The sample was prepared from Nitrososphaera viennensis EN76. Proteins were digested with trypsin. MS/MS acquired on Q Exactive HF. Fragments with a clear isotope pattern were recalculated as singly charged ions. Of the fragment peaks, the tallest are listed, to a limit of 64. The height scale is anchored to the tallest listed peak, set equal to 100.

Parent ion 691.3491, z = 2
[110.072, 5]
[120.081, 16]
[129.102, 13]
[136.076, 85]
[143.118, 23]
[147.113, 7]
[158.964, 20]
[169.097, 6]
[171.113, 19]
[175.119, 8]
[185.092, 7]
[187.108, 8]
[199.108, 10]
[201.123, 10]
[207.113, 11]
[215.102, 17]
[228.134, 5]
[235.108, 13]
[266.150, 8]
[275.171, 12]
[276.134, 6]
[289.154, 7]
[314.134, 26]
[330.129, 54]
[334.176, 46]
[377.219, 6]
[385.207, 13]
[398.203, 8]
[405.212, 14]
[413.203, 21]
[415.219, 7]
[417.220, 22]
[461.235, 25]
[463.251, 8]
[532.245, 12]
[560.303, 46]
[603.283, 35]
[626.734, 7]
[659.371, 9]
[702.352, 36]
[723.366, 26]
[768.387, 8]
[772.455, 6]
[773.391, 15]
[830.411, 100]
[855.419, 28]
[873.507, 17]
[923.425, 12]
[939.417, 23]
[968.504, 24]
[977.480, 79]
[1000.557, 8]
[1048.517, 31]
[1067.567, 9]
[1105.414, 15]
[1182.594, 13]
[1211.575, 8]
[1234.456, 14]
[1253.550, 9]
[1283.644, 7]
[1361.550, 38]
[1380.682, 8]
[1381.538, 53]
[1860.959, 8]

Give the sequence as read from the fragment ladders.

The precursor at m/z 691.3491 with charge 2+ has a neutral mass of 1380.684 Da.

Start at 19.018 (water plus a proton) and follow the y series from the C-terminus:
y1 175.119: +156.101 = R
y3 417.220: +242.101 = possibly N + Q
y4 532.245: +115.025 = D
y5 603.283: +71.038 = A
y6 702.352: +99.069 = V
y7 773.391: +71.039 = A
y8 830.411: +57.020 = G
y9 977.480: +147.069 = F
y10 1048.517: +71.037 = A
y11 1211.575: +163.058 = Y
Gap from the last y ion to MH+: 170.12 = possibly A + V, or G + L/I

With a proton (1.007) as the starting point, the b ladder from the N-terminus reads:
b2 171.113: +170.106 = possibly A + V, or G + L/I
b3 334.176: +163.063 = Y
b4 405.212: +71.036 = A

Sequence with mass gaps: (170.106 Da)YAFGAVAD(242.101 Da)R.

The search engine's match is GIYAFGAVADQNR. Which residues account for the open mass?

GI accounts for the 170.106 gap (calc. 170.106).
QN accounts for the 242.101 gap (calc. 242.102).
Total: 1380.679 Da calculated, 1380.684 Da from the precursor.

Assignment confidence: 0.99
What each peak is: y8 830.411; immonium Y 136.076; y9 977.480; b3 334.176; y6 702.352; y5 603.283; y10 1048.517; a2 143.118; y3 417.220; b2 171.113; immonium F 120.081; y7 773.391; b4 405.212; YA internal 235.108; y4 532.245; YA-CO internal 207.113; y11 1211.575; y1 175.119; a4 377.219; AFG internal 276.134; GAV internal 228.134